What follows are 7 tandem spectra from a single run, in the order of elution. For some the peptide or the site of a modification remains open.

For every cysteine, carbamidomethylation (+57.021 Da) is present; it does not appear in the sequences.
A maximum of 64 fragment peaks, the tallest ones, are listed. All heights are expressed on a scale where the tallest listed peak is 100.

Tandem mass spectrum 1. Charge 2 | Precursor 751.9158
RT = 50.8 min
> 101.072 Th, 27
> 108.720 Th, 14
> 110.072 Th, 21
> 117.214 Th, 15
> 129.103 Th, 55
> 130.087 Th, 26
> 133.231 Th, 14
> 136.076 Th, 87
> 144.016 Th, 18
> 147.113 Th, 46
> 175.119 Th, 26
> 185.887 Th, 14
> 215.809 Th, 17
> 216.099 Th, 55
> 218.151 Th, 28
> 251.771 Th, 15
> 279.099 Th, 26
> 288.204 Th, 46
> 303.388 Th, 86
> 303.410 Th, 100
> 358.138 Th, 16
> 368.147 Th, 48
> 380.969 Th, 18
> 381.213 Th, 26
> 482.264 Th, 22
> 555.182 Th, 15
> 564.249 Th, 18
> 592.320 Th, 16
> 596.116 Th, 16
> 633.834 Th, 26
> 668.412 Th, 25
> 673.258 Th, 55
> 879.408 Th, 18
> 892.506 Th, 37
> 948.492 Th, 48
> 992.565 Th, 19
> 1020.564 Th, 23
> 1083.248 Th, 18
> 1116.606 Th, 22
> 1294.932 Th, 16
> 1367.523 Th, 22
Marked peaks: 147.113 = y1 +K; 218.151 = y2 +A; 381.213 = y3 +Y; 482.264 = y4 +T; 668.412 = b6; 892.506 = b8 +SH; 1020.564 = b9 +Q; 129.103 = y1-H2O; 130.087 = y1-NH3; 633.834 = b11-H2O++; 992.565 = a9; 101.072 = Imm-Q; 110.072 = Imm-H; 136.076 = Imm-Y
First choice: LREAVVSHQTYAK at M+1
Probability: 99%
Protein: Carnitine O-Acetyl-Transferase, isoform A (CRAT, Q9VI16) | Protein's organism: Drosophila melanogaster

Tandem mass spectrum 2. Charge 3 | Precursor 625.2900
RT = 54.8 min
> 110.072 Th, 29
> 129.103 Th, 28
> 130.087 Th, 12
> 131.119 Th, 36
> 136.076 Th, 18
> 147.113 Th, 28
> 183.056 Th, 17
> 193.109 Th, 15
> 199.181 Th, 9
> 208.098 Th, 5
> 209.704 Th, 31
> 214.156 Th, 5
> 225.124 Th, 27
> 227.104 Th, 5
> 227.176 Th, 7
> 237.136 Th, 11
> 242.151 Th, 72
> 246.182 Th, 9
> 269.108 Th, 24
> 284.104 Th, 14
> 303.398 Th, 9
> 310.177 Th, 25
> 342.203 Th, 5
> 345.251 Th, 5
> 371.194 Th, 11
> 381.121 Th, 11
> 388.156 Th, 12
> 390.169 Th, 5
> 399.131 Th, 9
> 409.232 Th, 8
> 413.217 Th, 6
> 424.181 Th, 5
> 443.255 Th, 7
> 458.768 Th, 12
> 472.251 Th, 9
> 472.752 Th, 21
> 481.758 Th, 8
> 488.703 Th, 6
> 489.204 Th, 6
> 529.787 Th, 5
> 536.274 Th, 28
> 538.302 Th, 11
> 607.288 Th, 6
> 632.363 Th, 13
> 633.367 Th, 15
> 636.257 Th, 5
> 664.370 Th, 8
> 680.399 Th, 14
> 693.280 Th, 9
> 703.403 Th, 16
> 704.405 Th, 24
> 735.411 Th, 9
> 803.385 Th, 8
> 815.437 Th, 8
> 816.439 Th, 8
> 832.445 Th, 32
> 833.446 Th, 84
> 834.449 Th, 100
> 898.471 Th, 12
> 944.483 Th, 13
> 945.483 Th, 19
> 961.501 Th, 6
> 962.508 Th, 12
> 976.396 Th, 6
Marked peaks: 147.113 = y1 +K; 310.177 = y2 +Y; 536.274 = y4 +PE; 664.370 = y5 +K; 735.411 = y6 +A; 898.471 = y7 +Y; 803.385 = y14++; 269.108 = b2 +HM; 636.257 = b5 +HTE; 693.280 = b6 +G; 424.181 = b8++ +PG; 976.396 = b9 +E; 488.703 = b9++; 129.103 = y1-H2O; 130.087 = y1-NH3; 388.156 = b3-H2O; 489.204 = b4-H2O; 390.169 = PEY internal; 110.072 = Imm-H; 136.076 = Imm-Y
First choice: HMHTEGPGEYAKPEYK
Probability: 99%
Protein: GM14349p (anon-WO0153538.36, Q9VAC1) | Protein's organism: Drosophila melanogaster

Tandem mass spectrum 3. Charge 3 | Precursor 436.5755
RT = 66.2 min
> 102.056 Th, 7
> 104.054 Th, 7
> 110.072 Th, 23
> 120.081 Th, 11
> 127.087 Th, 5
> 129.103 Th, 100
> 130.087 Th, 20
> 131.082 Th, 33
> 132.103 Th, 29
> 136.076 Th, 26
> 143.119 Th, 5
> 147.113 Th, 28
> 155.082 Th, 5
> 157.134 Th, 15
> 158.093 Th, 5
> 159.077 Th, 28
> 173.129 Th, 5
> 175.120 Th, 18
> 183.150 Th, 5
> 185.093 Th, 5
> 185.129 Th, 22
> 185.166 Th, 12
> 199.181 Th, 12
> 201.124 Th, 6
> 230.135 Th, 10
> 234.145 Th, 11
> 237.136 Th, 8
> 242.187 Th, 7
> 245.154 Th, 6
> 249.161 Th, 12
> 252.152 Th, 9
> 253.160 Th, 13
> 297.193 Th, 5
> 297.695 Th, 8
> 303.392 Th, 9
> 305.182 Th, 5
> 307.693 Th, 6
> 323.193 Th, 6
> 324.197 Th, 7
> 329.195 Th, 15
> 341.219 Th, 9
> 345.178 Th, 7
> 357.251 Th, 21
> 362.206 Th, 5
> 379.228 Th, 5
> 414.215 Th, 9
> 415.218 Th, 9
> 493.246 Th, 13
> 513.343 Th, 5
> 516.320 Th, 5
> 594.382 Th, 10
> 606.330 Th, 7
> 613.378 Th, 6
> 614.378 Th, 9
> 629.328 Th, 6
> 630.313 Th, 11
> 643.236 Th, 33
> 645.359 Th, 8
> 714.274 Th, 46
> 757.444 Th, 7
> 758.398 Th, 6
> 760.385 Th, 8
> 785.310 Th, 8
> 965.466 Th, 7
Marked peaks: 147.113 = y1 +K; 234.145 = y2 +S; 362.206 = y3 +Q; 493.246 = y4 +M; 606.330 = y5 +L; 965.466 = y8 +ETE; 129.103 = y1-H2O; 130.087 = y1-NH3; 345.178 = y3-NH3; 185.166 = a2; 102.056 = Imm-E; 104.054 = Imm-M
First choice: VLKETELMQSK at M+2
Probability: 90%
Protein: Large ribosomal subunit protein bL32m (mRpL32, Q9V9Z1) | Protein's organism: Drosophila melanogaster

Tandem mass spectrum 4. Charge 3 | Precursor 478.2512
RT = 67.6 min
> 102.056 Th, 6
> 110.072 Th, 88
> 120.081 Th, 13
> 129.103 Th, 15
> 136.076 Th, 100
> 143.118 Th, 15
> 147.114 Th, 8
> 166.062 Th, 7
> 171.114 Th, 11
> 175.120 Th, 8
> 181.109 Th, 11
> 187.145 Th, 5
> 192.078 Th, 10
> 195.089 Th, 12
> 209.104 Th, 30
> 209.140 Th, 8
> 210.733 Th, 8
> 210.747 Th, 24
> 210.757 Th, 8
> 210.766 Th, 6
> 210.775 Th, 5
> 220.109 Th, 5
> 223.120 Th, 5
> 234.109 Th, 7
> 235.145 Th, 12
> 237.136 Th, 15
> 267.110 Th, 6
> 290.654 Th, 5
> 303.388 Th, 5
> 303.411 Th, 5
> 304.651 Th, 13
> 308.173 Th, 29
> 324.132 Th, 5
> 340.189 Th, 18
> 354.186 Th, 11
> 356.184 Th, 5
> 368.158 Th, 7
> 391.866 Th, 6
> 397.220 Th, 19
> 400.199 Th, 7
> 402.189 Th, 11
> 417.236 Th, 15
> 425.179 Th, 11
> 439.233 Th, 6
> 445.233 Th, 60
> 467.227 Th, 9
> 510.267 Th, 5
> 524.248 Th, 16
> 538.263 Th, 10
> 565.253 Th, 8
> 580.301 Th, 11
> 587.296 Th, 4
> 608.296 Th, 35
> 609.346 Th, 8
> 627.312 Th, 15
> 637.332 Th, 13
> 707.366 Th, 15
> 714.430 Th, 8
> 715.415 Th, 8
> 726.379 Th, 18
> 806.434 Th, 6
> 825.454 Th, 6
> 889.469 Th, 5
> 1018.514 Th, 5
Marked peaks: 397.220 = y4; 627.312 = y6 +TE; 726.379 = y7 +V; 825.454 = y8 +V; 209.104 = b2 +AH; 308.173 = b3 +V; 445.233 = b4 +H; 223.120 = b4++; 608.296 = b5 +Y; 304.651 = b5++; 707.366 = b6 +V; 354.186 = b6++; 806.434 = b7 +V; 587.296 = b10++ +TEH; 889.469 = b8-H2O; 1018.514 = b9-H2O; 181.109 = a2; 417.236 = a4; 580.301 = a5; 143.118 = GI-CO internal; 171.114 = GI internal; 195.089 = HG internal; 209.140 = HV-CO internal; 237.136 = HV internal; 267.110 = EH internal; 324.132 = EHG internal; 368.158 = TEH internal; 400.199 = VHY internal; 425.179 = TEHG internal; 467.227 = VTEH internal; 102.056 = Imm-E; 110.072 = Imm-H; 136.076 = Imm-Y
First choice: AHVHYVVTEHGIA
Probability: 99%
Protein: GM14349p (anon-WO0153538.36, Q9VAC1) | Protein's organism: Drosophila melanogaster

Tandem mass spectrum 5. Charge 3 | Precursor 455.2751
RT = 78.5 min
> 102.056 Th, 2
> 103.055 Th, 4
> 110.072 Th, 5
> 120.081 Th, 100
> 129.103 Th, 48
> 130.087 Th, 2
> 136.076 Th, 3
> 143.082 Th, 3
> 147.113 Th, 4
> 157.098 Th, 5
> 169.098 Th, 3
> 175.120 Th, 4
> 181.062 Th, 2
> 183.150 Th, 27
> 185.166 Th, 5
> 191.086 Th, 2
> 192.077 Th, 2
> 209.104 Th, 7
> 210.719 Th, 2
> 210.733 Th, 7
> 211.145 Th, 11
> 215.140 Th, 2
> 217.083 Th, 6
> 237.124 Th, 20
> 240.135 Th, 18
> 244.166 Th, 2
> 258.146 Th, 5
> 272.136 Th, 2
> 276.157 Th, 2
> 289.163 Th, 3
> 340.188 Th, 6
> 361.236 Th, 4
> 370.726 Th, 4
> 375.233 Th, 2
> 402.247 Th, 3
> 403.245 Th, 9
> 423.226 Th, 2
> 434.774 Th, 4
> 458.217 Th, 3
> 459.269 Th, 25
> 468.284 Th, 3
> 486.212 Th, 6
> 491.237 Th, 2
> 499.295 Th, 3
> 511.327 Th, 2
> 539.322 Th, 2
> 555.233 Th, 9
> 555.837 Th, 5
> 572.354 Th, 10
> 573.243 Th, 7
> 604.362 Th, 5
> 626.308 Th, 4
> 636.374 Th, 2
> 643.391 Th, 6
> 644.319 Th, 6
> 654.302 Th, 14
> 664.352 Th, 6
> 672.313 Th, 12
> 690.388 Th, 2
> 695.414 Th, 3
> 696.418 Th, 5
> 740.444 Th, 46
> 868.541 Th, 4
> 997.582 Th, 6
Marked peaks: 175.120 = y1 +R; 289.163 = y2 +N; 402.247 = y3 +I; 459.269 = y4 +G; 572.354 = y5 +L; 643.391 = y6 +A; 740.444 = y7 +P; 370.726 = y7++; 868.541 = y8 +K; 434.774 = y8++; 997.582 = y9 +E; 499.295 = y9++; 555.837 = y10++ +I; 604.362 = y11++ +P; 403.245 = y11+++; 157.098 = b2 +GV; 272.136 = y2-NH3; 129.103 = a2; 340.188 = PIE internal; 468.284 = PIEK internal; 636.374 = PIEKPA internal; 102.056 = Imm-E
First choice: GVPIEKPALGINR
Probability: 99%
Protein: HL08109p (Acaa, Q9VL70) | Protein's organism: Drosophila melanogaster

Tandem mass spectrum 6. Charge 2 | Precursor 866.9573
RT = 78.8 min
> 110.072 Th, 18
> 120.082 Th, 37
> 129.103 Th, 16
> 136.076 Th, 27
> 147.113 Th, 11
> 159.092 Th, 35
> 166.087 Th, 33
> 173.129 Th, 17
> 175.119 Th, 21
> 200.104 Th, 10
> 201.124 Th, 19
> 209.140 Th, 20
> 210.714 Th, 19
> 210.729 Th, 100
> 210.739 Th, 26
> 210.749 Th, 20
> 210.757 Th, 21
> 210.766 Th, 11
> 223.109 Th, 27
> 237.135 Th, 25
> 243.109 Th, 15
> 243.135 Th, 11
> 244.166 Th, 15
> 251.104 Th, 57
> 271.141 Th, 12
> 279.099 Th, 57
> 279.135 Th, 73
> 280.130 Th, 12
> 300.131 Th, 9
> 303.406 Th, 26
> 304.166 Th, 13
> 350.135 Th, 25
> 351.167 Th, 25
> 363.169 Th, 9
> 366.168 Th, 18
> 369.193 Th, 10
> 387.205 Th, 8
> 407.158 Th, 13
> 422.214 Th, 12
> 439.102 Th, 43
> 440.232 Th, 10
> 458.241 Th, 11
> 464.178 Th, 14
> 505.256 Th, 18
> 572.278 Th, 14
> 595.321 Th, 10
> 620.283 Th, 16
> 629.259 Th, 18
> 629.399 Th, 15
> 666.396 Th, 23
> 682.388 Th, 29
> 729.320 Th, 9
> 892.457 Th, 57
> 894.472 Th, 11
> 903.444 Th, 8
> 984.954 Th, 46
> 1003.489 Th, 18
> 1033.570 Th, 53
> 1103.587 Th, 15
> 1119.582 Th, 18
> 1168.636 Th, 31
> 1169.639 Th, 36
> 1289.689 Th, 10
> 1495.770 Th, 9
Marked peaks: 147.113 = y1 +K; 892.457 = y8; 1119.582 = y10 +VQ; 1289.689 = y12 +GI; 201.124 = b2 +TV; 129.103 = y1-H2O; 1003.489 = y9-NH3; 595.321 = b6-H2O; 173.129 = a2; 136.076 = Imm-Y
First choice: TVNQGIVQPGSNLNYK at M+1
Probability: 75%
Alternatives: none of these (prob. 25%)

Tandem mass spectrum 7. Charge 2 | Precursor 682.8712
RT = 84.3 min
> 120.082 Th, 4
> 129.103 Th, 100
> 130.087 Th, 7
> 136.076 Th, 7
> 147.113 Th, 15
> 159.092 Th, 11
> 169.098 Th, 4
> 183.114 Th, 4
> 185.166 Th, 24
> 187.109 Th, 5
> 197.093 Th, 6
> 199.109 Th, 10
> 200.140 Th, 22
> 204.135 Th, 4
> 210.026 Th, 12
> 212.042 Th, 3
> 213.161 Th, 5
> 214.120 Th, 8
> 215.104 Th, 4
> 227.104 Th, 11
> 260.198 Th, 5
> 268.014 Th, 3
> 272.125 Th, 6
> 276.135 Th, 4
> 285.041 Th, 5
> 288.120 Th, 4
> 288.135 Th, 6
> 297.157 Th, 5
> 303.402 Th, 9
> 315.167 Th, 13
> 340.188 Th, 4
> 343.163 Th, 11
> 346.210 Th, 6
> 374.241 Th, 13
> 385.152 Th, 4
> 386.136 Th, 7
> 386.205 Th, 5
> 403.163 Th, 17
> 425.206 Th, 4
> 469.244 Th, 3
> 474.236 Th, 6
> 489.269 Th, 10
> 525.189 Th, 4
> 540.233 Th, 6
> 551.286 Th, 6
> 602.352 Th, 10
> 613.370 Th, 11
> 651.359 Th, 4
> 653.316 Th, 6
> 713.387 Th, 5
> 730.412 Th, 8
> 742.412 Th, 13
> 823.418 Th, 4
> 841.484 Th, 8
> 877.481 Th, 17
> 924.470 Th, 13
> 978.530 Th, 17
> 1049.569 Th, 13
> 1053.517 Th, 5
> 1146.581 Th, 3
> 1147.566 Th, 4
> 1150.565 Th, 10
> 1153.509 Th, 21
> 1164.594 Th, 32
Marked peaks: 147.113 = y1 +K; 260.198 = y2 +L; 374.241 = y3 +N; 489.269 = y4 +D; 602.352 = y5 +L; 730.412 = y6 +Q; 877.481 = y7 +F; 978.530 = y8 +T; 1049.569 = y9 +A; 1164.594 = y10 +D; 200.140 = b2 +AK; 315.167 = b3 +D; 386.205 = b4 +A; 129.103 = y1-H2O; 130.087 = y1-NH3; 713.387 = y6-NH3; 1146.581 = y10-H2O; 1147.566 = y10-NH3; 183.114 = b2-NH3; 297.157 = b3-H2O; 469.244 = b5-H2O; 288.120 = DAT internal; 343.163 = LDN internal; 120.082 = Imm-F
First choice: AKDATFQLDNLK at M+1
Probability: 99%
Protein: Leucine-rich PPR motif-containing protein, mitochondrial (bsf, Q9VJ86) | Protein's organism: Drosophila melanogaster

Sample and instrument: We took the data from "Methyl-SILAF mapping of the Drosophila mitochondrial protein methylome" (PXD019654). Origin (species): Drosophila melanogaster. Larvae grown on holidic food with light or isotope-labelled serine; total larval proteins reduced, alkylated, trypsin-digested, desalted on C18; LC-MS/MS on Q Exactive HF. Digested with trypsin. Fragmentation by HCD.